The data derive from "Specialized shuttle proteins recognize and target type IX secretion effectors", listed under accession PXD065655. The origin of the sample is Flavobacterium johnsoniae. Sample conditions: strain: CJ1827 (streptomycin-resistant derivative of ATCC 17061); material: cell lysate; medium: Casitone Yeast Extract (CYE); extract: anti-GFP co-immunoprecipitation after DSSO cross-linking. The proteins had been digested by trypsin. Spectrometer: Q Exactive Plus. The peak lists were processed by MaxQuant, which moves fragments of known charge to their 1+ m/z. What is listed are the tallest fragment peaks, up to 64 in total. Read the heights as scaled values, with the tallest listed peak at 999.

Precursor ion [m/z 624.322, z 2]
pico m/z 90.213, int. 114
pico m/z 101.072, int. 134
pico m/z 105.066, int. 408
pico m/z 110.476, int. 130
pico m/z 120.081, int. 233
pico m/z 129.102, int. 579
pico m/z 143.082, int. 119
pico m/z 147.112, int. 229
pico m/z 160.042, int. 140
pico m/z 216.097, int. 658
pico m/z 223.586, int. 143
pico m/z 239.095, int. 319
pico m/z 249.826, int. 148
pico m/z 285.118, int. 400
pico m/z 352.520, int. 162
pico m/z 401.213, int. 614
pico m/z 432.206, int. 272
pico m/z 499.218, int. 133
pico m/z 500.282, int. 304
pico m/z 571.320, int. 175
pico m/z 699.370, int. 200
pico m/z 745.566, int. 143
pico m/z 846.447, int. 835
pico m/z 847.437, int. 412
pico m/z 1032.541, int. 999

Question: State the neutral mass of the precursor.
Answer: 1246.629 Da, calculated as (m/z − 1.00728) × 2.

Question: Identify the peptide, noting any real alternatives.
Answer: SQSVFQAVPER (prob. 0.99)

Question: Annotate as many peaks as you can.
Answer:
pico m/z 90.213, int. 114 ?
pico m/z 101.072, int. 134 imm Q
pico m/z 105.066, int. 408 ?
pico m/z 110.476, int. 130 ?
pico m/z 120.081, int. 233 imm F
pico m/z 129.102, int. 579 ?
pico m/z 143.082, int. 119 ?
pico m/z 147.112, int. 229 ?
pico m/z 160.042, int. 140 ?
pico m/z 216.097, int. 658 b2
pico m/z 223.586, int. 143 ?
pico m/z 239.095, int. 319 ?
pico m/z 249.826, int. 148 ?
pico m/z 285.118, int. 400 b3-18
pico m/z 352.520, int. 162 ?
pico m/z 401.213, int. 614 y3
pico m/z 432.206, int. 272 ?
pico m/z 499.218, int. 133 ?
pico m/z 500.282, int. 304 y4
pico m/z 571.320, int. 175 y5
pico m/z 699.370, int. 200 y6
pico m/z 745.566, int. 143 ?
pico m/z 846.447, int. 835 y7
pico m/z 847.437, int. 412 b8
pico m/z 1032.541, int. 999 y9

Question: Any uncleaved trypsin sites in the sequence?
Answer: No.

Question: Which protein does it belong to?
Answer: Hypothetical lipoprotein (Fjoh_1435, A5FK08), residues 94 to 104.